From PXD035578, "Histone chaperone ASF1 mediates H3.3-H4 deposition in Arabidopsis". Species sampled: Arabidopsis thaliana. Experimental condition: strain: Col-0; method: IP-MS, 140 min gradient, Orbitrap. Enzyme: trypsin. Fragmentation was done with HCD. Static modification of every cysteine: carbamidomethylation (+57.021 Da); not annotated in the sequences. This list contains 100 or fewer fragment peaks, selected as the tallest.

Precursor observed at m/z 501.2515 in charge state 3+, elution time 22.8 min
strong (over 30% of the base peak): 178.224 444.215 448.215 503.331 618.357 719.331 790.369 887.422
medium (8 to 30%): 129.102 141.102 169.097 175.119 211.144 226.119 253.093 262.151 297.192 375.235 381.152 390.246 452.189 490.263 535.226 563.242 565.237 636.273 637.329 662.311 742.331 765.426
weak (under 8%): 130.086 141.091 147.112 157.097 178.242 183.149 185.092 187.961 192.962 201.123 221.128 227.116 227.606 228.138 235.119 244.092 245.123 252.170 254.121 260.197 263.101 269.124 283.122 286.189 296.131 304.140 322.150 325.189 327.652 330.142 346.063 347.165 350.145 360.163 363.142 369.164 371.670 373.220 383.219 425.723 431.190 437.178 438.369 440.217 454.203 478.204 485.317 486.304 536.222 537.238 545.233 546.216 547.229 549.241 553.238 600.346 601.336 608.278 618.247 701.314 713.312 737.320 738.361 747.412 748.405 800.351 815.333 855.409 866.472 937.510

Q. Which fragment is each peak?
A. y5 618.357, y4 503.331, y6 765.426, y3 390.246, b6 636.273, y1-H2O 129.102, internal HDQA 452.189, b5 565.237, internal HDQ 381.152, y7 866.472, b3-H2O 304.140, y1 147.112, a2 157.097, y4++ 252.170, b4 437.178, y1-NH3 130.086, y4-NH3 486.304, y3-NH3 373.220, b2 185.092, y6++ 383.219, y5-NH3 601.336, b5-H2O 547.229, a6 608.278, y5-H2O 600.346, internal PHDQ 478.204, b7 737.320, y8 937.510, b5++ 283.122, internal PHDQA 549.241, b7-H2O++ 360.163, y4-H2O 485.317, y6-H2O 747.412, y6-NH3 748.405, y2-NH3 286.189, b3 322.150, internal PHD 350.145, a5 537.238, b7++ 369.164

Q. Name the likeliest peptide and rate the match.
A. {"SPHDQATFDISRK": 0.99}

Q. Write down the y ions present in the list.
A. y1, y3, y4, y5, y6, y7 and y8.